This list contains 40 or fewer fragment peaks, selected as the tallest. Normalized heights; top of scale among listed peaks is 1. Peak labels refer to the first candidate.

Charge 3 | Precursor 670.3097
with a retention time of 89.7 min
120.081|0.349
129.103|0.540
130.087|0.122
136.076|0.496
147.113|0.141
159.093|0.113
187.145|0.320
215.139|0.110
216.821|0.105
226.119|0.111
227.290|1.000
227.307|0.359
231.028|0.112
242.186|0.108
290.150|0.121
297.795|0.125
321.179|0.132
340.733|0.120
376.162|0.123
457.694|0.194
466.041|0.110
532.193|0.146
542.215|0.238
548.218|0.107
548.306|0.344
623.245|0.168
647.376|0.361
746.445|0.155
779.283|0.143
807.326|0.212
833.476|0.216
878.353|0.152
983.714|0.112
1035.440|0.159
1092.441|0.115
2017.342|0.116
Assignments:
y1 147.11
y3 321.18
y6 548.31
y7 647.38
y8 746.45
y9 833.48
b7^2 457.69
b8^2 532.19
y1-H2O 129.10
y1-NH3 130.09
b10-H2O^2 623.25
Y immonium 136.08
W immonium 159.09
Candidate sequences:
#1 YPQWSHDC[Methylthio]ISVVGGISSK, probability 90%
Mods: methylthio (MMTS) blocking on C8 | Formula: C88H133N23O27S2 | Precursor mass error: -5.5 ppm | Share of listed intensity explained: 41% | Bonds covered: 8 of 17 | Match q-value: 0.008 | Order not shown by the fragments: Y1-D7, G13-I15

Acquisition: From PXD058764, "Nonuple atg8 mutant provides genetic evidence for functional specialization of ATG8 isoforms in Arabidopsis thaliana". Derived from Arabidopsis thaliana. Sample conditions: strain: Col-0; material: seedlings, 7-day-old; extract: streptavidin pull-down of biotinylated proteins, on-bead trypsin digest. Protease: trypsin. Acquisition details: instrument Orbitrap Exploris 480, fragmentation HCD.